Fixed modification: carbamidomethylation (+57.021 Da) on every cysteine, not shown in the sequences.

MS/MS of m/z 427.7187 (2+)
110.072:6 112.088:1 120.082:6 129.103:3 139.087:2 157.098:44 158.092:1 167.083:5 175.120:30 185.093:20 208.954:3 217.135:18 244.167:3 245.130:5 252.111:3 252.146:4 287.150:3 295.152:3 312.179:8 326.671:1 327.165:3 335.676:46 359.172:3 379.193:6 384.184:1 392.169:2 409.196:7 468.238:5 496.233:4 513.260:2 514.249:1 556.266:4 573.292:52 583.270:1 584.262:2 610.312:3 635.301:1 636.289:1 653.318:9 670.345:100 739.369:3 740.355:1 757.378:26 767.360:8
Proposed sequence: PSPFNHR
Posterior probability: 99%
Elemental formula: C38H55N13O10
Calculated monoisotopic mass: 853.4195 Da
Precursor mass error: +3.9 ppm
Share of listed intensity explained: 90%
Cleavages seen: 5 of 6
Organism: Homo sapiens
Measured neutral mass: 853.423 Da
Order taken from the database: F4-N5
Fragment ions: imm(H) 110.072, imm(R-NH3) 112.088, imm(F) 120.082, a2 157.098, y1-NH3 158.092, b2-H2O 167.083, y1 175.120, b2 185.093, int PF-CO 217.135, int PF 245.130, int NH 252.111, y4²⁺ 287.150, y2-NH3 295.152, y2 312.179, y5-NH3²⁺ 327.165, y5²⁺ 335.676, int PFN 359.172, y6²⁺ 379.193, y3-NH3 409.196, int PFNH 496.233, y4-NH3 556.266, y4 573.292, y5-NH3 653.318, y5 670.345, y6-H2O 739.369, y6-NH3 740.355, y6 757.378

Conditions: Taxonomy: Homo sapiens. Fragmentation type: HCD.